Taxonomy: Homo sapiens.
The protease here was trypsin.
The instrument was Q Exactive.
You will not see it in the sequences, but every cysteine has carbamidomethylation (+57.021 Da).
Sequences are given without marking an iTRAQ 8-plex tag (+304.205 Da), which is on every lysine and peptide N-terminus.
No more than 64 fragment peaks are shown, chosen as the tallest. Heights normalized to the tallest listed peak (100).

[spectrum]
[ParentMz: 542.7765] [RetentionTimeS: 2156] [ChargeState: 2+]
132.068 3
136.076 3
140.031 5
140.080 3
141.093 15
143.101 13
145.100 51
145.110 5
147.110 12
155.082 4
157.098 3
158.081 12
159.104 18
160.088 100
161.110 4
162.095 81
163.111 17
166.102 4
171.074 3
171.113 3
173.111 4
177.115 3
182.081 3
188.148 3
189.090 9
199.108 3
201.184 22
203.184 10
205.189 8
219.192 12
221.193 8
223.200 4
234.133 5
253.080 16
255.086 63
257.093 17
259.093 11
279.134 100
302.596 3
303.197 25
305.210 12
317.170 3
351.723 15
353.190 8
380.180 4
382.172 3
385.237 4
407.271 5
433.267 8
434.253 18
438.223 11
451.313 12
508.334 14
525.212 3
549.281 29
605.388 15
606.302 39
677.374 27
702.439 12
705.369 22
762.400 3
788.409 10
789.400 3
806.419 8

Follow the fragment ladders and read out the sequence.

Precursor m/z = 542.7765, charge = 2+, neutral mass = 1083.538 Da.

Take water plus a proton (19.018) as the start and read the y series from the C-terminus:
y1 182.081: +163.063 = Y
y2 279.134: +97.053 = P
y3 380.180: +101.046 = T
The last y ion falls 704.37 short of MH+, which corresponds to an unassigned stretch

b series, read from the N-terminus, beginning at a proton (1.007):
b1 434.253: +433.246 = E with the terminal +304.21
b2 549.281: +115.028 = D
b3 606.302: +57.021 = G
b4 705.369: +99.067 = V
b5 806.419: +101.050 = T
From the last b ion to the whole peptide (MH+ - H2O): 260.12 = a gap that fits L/I + M(+15.99), or P + Y (order open)

Matched peptide: EDGVTPY. Calculated mass: 1083.539 Da.

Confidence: secure
Peak annotations:
* 279.134 = y2
* 606.302 = b3
* 549.281 = b2
* 677.374 = a4
* 705.369 = b4
* 434.253 = b1
* 305.210 = cleaved tag
* 788.409 = b5-H2O
* 806.419 = b5
* 380.180 = y3
* 182.081 = y1
* 136.076 = imm. Y